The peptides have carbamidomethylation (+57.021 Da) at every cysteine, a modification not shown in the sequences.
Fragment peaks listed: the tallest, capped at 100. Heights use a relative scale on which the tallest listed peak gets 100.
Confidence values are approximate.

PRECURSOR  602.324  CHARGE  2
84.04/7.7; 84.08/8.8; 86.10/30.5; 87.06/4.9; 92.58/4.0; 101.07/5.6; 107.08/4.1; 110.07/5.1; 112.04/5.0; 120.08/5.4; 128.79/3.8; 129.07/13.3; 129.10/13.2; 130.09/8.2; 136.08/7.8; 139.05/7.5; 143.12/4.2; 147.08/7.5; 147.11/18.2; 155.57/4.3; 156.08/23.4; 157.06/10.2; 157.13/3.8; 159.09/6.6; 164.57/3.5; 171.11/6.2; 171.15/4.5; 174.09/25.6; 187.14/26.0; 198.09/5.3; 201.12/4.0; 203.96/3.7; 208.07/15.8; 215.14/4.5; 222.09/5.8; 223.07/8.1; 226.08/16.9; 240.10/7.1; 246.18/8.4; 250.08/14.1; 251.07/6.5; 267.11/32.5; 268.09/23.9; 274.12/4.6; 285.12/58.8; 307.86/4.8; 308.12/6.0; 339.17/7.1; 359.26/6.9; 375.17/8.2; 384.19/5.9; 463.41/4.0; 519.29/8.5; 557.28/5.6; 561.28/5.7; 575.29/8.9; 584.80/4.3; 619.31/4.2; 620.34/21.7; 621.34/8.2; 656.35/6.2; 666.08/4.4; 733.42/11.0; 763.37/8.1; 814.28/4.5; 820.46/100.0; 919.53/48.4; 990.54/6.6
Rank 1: [Acetyl]-NQVSLTCLVK (more likely than not)
Identified fragments: 84.04 = imm. Q-NH3; 84.08 = imm. K-NH3; 86.10 = imm. L/I; 87.06 = imm. N; 101.07 = imm. Q; 129.07 = a1; 129.10 = y1-H2O; 130.09 = y1-NH3; 147.11 = y1; 157.06 = b1; 187.14 = internal LT-CO; 201.12 = internal SL; 215.14 = internal LT; 246.18 = y2; 267.11 = b2-H2O; 268.09 = b2-NH3; 274.12 = internal CL; 285.12 = b2; 359.26 = y3; 375.17 = internal LTC; 384.19 = b3; 519.29 = y4; 620.34 = y5; 733.42 = y6; 820.46 = y7; 919.53 = y8

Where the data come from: organism=Homo sapiens. Proteolytic enzyme: trypsin. Mass spectrometer: Q Exactive HF.